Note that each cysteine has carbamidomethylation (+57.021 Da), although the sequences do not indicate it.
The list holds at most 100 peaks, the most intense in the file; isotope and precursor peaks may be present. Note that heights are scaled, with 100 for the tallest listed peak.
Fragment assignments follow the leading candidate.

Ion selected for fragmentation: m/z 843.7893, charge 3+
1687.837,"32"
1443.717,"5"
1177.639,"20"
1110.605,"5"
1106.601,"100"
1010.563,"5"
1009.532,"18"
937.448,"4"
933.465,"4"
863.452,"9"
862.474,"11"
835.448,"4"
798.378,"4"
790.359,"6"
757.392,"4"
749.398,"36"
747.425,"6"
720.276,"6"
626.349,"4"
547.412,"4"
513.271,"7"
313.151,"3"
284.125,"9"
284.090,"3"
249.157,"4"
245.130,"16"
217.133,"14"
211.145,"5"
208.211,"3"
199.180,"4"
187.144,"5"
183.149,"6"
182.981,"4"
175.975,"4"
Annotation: 183.149 PI-CO internal, 211.145 PI internal, 217.133 PF-CO internal, 245.130 PF internal, 313.151 TNP internal, 513.271 b5+, 626.349 b6+, 749.398 y6+, 757.392 b7+, 862.474 y7+, 1009.532 y8+, 1106.601 y9+, 1177.639 y10+
Candidate: STNPIIMIGPGTGIAPFIGFIQER (prob. 0.90)
Modified residues: none
Calculated monoisotopic mass: 2528.3461 Da
Mass error: -0.0 ppm
Species: Danio rerio
Observed mass: 2528.346 Da

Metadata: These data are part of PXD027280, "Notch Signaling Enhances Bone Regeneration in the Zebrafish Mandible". Biological source: Danio rerio. Recorded for this sample: material: regenerating mandible tissue. The enzyme used for digestion was trypsin. Instrument | Q Exactive HF. Fragments with a clear isotope pattern were recalculated as singly charged ions.